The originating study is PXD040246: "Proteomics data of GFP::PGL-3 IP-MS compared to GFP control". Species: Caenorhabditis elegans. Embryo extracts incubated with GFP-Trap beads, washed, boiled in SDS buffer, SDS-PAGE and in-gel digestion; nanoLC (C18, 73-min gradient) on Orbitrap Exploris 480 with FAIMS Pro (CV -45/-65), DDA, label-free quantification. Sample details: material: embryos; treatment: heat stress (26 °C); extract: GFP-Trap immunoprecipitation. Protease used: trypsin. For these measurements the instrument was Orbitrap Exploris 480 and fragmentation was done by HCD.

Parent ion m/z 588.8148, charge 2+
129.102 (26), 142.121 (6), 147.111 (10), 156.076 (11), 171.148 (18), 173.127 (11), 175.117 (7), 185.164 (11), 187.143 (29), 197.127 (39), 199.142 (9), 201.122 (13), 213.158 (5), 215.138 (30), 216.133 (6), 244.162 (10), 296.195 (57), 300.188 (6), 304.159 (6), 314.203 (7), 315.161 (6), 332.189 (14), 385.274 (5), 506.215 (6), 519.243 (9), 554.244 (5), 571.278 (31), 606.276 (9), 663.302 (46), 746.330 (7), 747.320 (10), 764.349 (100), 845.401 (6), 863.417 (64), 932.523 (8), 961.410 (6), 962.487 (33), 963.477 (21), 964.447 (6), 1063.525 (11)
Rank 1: ITVVTGSGNNSK (0.99)
Modified residues: none; Error: +0.4 ppm; Explained intensity: 77%; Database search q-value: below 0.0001; Organism: Caenorhabditis elegans; Precursor neutral mass: 1175.615 Da
What each peak is:
- 129.102: y1-H2O
- 147.111: y1
- 171.148: VV-CO internal
- 173.127: TV-CO internal
- 187.143: a2
- 197.127: b2-H2O
- 199.142: VV internal
- 201.122: TV internal
- 215.138: b2
- 216.133: y2-H2O
- 296.195: b3-H2O
- 300.188: TVV internal
- 314.203: b3
- 519.243: y5
- 606.276: y6
- 663.302: y7
- 746.330: y8-H2O
- 747.320: y8-NH3
- 764.349: y8
- 845.401: y9-H2O
- 863.417: y9
- 962.487: y10
- 1063.525: y11